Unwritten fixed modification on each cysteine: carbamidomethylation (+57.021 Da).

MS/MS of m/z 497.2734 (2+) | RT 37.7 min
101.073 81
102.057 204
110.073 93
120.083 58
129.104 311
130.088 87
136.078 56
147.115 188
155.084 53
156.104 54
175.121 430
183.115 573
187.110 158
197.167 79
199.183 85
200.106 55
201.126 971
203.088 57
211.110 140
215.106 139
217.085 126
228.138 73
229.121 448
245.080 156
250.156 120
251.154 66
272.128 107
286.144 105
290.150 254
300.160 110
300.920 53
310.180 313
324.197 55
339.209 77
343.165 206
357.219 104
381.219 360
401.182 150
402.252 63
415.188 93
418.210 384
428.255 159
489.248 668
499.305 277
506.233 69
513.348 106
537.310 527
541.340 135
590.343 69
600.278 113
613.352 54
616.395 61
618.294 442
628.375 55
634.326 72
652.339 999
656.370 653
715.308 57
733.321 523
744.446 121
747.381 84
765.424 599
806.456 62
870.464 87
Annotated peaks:
y1 +K 147.115
y2 +Y 310.180
y3 +A 381.219
y5 +GV 537.310
y6 +D 652.339
y7 +I 765.424
b2 +EV 229.121
y1-H2O 129.104
y1-NH3 130.088
y6-H2O 634.326
b2-H2O 211.110
b3-H2O 324.197
a1 102.057
a2 201.126
int. GVA 228.138
int. DGV 272.128
int. IDG 286.144
int. DGVA 343.165
Y immonium 136.078
Sequence: EVIDGVAYK (very high, 99%)
Elemental formula: C45H72N10O15; Calculated mass: 992.5179 Da; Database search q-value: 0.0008; Protein: Thioredoxin reductase (trxB, A0AAW9K8Y7); Location: 87-95; Taxon: Carnobacterium maltaromaticum; Observed mass: 992.532 Da; Residues the ladder does not order: E1-V2, G5-V6

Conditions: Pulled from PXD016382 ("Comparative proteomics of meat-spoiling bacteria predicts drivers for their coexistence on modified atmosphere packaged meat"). Protease used: trypsin. Which instrument and fragmentation? Q Exactive HF-X and HCD.